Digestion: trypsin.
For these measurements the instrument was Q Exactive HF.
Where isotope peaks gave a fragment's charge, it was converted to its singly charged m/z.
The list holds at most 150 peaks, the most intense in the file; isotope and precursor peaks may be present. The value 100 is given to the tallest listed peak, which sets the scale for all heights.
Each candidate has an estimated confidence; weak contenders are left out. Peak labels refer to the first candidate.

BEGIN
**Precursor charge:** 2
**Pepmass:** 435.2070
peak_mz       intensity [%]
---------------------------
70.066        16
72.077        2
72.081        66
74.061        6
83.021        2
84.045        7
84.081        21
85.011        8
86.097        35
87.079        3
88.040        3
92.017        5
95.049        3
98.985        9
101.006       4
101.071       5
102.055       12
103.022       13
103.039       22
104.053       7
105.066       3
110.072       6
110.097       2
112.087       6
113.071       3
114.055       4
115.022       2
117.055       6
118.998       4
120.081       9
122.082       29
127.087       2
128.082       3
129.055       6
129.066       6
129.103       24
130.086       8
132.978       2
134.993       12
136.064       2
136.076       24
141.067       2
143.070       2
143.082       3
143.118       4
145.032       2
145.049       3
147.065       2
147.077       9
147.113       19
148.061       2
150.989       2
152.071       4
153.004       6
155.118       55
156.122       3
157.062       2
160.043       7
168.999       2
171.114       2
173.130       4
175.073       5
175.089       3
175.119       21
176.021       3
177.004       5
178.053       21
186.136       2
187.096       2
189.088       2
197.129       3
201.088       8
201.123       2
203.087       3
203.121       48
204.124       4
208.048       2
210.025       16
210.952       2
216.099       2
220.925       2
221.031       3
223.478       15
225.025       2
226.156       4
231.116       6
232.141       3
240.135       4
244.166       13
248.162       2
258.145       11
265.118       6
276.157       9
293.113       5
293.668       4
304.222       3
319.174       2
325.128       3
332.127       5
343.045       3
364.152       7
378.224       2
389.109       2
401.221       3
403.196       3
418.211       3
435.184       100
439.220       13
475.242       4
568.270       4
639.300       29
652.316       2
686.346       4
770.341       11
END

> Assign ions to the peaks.
72.081  immonium V
84.045  immonium E-H2O
84.081  immonium K-NH3
102.055  immonium E
104.053  immonium M
129.103  y1-H2O
130.086  y1-NH3
136.076  immonium Y
147.113  y1
203.121  a2
204.124  a2 isotope
231.116  b2
258.145  y2-H2O
276.157  y2
332.127  internal MAE
364.152  internal AEY
439.220  y3
639.300  y5
770.341  y6

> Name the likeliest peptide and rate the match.
VMAEYEK
Chance of being right: 99%
Alternatives: none found